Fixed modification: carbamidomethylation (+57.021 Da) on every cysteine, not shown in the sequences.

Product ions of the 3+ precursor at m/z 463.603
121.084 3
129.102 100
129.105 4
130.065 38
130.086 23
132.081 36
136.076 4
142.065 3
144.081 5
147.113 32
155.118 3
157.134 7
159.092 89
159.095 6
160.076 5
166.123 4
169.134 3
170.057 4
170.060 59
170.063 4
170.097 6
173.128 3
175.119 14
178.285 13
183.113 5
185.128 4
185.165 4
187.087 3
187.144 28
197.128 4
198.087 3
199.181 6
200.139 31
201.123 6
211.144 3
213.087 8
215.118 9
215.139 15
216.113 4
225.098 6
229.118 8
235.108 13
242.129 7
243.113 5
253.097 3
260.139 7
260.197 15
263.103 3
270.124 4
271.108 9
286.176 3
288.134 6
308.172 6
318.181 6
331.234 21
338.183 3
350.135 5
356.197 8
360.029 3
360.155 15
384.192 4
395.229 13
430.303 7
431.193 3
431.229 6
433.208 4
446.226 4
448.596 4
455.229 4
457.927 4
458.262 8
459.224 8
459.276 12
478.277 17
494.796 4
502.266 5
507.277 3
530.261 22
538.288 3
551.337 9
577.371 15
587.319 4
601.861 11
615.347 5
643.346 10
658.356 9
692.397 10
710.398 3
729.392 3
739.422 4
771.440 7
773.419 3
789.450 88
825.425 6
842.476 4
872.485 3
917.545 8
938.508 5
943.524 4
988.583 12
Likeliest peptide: WTLAKPDFVALK
P(correct): 99%
Mods: none
Calculated mass: 1387.7864 Da
Intensity explained: 51%
Bonds covered: 11 of 11
Protein's organism: Escherichia coli
Residues whose order the peaks leave open: none
Peak labels: 147.113 [y1], 260.197 [y2], 331.234 [y3], 166.123 [y3++], 430.303 [y4], 577.371 [y5], 692.397 [y6], 789.450 [y7], 395.229 [y7++], 917.545 [y8], 459.276 [y8++], 988.583 [y9], 494.796 [y9++], 551.337 [y10++], 601.861 [y11++], 288.134 [b2], 129.102 [y1-H2O], 130.086 [y1-NH3], 771.440 [y7-H2O], 270.124 [b2-H2O], 260.139 [a2], 457.927 [precursor-NH3+++], 286.176 [int(TLA)], 318.181 [int(FVA)], 360.155 [int(PDF)], 433.208 [int(DFVA)], 459.224 [int(PDFV)], 530.261 [int(PDFVA)], 643.346 [int(PDFVAL)], 159.092 [imm(W)]

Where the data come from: This one is from Escherichia coli. Sample details: run type: fraction series; strain: K12; material: affinity pull-down eluate from cell lysate; genotype: SPA-tagged nusG; treatment: anti-FLAG pull-down, bait NusG; extract: sulfo-SDA crosslinked tryptic peptides, peptide size exclusion fraction; fraction: SEC fraction 10. Enzyme: trypsin. Data were collected on Orbitrap Fusion Lumos.